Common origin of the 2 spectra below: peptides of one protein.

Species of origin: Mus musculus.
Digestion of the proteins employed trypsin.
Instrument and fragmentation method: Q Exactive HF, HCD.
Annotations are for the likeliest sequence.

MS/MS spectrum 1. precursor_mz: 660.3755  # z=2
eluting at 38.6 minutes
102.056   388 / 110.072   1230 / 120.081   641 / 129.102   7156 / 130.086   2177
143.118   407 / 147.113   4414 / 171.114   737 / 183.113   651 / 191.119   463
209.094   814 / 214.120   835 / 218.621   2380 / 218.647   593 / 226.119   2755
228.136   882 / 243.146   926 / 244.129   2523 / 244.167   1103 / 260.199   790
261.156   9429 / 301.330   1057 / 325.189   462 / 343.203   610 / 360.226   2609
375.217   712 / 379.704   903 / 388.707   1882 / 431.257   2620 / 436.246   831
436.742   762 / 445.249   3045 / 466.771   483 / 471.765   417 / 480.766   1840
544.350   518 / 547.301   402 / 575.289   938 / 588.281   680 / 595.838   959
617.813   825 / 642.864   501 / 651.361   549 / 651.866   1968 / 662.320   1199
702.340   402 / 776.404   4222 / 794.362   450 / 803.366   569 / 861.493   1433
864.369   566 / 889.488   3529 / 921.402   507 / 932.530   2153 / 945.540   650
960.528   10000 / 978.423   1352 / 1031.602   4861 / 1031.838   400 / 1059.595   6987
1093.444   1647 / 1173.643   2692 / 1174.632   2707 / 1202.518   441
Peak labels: 147.11 -> y1, 261.16 -> y2, 360.23 -> y3, 431.26 -> y4, 544.35 -> y5, 945.54 -> y9, 375.22 -> b3, 547.30 -> b5, 776.40 -> b7, 388.71 -> b7^2, 889.49 -> b8, 445.25 -> b8^2, 960.53 -> b9, 480.77 -> b9^2, 1059.60 -> b10, 1173.64 -> b11, 129.10 -> y1-H2O, 130.09 -> y1-NH3, 243.15 -> y2-H2O, 244.13 -> y2-NH3, 343.20 -> y3-NH3, 379.70 -> b7-H2O^2, 436.25 -> b8-H2O^2, 436.74 -> b8-NH3^2, 471.77 -> b9-H2O^2, 191.12 -> a2, 861.49 -> a8, 932.53 -> a9, 1031.60 -> a10, 651.36 -> parent-H2O^2, 651.87 -> parent-NH3^2, 143.12 -> int AV-CO, 171.11 -> int AV, 214.12 -> int VN, 120.08 -> Imm-F
Assignment: AFRTATQLAVNK
Estimated probability: 0.99
Competing matches: none

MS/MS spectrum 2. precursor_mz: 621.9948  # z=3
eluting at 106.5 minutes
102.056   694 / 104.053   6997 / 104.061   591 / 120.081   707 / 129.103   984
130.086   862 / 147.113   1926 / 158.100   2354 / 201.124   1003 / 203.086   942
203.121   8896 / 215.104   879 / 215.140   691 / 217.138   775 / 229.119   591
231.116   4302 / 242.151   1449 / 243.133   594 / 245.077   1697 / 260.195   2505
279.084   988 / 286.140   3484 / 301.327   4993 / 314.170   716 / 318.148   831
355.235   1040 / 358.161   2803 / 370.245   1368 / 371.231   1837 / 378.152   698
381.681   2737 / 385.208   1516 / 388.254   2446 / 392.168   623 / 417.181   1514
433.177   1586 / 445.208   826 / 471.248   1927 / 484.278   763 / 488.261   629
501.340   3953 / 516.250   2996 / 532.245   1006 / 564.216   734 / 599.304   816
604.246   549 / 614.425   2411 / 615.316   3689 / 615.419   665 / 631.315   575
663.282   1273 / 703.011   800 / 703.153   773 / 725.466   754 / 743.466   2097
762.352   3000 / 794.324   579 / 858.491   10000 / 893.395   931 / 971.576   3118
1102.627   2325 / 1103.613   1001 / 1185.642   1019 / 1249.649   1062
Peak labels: 147.11 -> y1, 260.20 -> y2, 388.25 -> y3, 501.34 -> y4, 614.43 -> y5, 743.47 -> y6, 858.49 -> y7, 971.58 -> y8, 1102.63 -> y9, 1249.65 -> y10, 231.12 -> b2, 445.21 -> b4, 516.25 -> b5, 615.32 -> b6, 762.35 -> b7, 893.40 -> b8, 129.10 -> y1-H2O, 130.09 -> y1-NH3, 370.25 -> y3-H2O, 371.23 -> y3-NH3, 203.12 -> a2, 201.12 -> int LD-CO, 215.10 -> int VD, 215.14 -> int EL-CO, 229.12 -> int LD, 242.15 -> int LQ, 243.13 -> int EL, 245.08 -> int DE, 279.08 -> int M[+15.9949]M, 286.14 -> int VDA, 314.17 -> int VVD, 318.15 -> int AVM[+15.9949], 355.24 -> int LLQ, 358.16 -> int LDE, 378.15 -> int VM[+15.9949]M, 385.21 -> int VVDA, 392.17 -> int M[+15.9949]ML, 433.18 -> int DAVM[+15.9949], 471.25 -> int LDEL, 484.28 -> int ELLQ, 102.06 -> Imm-E, 104.05 -> Imm-M
Assignment: MVVDAVM[+15.9949]MLDELLQLK
Estimated probability: 0.99
Competing matches: none

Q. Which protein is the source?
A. T-complex protein 1 subunit eta (Cct7, P80313).

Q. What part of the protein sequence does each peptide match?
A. AFRTATQLAVNK (124-135), MVVDAVMMLDELLQLK (178-193).

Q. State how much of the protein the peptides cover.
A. They cover 28 of 544 residues (5%).